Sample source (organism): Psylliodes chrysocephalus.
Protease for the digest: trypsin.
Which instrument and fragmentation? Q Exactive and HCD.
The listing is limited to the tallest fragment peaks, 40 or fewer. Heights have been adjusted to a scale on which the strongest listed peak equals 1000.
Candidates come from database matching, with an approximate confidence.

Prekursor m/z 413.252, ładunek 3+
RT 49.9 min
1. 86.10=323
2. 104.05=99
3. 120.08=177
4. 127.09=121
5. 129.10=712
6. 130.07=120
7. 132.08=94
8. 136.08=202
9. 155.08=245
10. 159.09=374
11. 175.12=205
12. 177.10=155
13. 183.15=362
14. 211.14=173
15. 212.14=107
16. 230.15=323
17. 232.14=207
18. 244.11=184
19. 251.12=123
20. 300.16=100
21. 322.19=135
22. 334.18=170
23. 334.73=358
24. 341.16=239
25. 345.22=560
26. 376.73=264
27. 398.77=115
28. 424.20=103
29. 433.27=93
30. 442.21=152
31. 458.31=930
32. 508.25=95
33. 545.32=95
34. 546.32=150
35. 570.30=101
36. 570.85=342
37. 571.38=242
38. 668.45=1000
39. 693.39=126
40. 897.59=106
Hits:
1. PGWTKPIIIGR (99%)
PTMs: none
Explained intensity: 70%
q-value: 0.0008
Protein match: Isocitrate dehydrogenase [NADP] (PSYICH_LOCUS5210, A0A9P0CM69)
Location: 156-166
Species: Psylliodes chrysocephalus
Precursor neutral mass: 1236.734 Da
Marked peaks: imm. L/I (86.10), a2 (127.09), b2 (155.08), imm. W (159.09), y1 (175.12), int. PI-CO (183.15), int. PI (211.14), int. TK-H2O (212.14), int. TK (230.15), y2 (232.14), int. GW (244.11), b6^2 (334.18), y6^2 (334.73), b3 (341.16), y3 (345.22), y7^2 (398.77), b4-H2O (424.20), b4 (442.21), y4 (458.31), b5 (570.30), y10^2 (570.85), y6 (668.45), y8 (897.59)